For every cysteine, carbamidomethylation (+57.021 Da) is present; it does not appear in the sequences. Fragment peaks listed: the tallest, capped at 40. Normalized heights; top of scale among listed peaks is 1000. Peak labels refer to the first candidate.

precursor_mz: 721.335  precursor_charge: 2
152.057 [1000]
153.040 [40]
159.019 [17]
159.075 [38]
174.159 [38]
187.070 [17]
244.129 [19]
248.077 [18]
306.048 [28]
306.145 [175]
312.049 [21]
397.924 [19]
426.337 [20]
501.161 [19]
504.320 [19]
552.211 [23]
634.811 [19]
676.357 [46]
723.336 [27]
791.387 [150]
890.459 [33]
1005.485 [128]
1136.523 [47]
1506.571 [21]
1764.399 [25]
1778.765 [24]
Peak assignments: 306.145 b_3, 791.387 y_8, 1005.485 y_10, 1136.523 y_11, 676.357 y_7, 159.075 b_2, 890.459 y_9, 552.211 b_5
Matches:
* TGFMDVDGGSLQSK (0.90)
Formula: C60H96N16O23S
Intensity explained: 32%
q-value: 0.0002
Protein: FAD/NAD(P)-binding domain-containing protein (sqrd-1, O62133)
Position in protein: 334-347
Measured neutral mass: 1440.655 Da
Stretches of unproven order: T1-G2, G8-K14

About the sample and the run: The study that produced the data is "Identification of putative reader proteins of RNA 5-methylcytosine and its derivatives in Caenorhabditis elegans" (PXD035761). The biological source of the sample is Caenorhabditis elegans. Recorded for this sample: material: whole worm lysate, RNA bait pulldown; time: gravid adult; medium: NGM plates with E. coli HB101. Proteins were digested with trypsin. What were the spectra measured on? Q Exactive. Processing: isotope clusters collapsed and converted to charge 1; other peaks left as measured.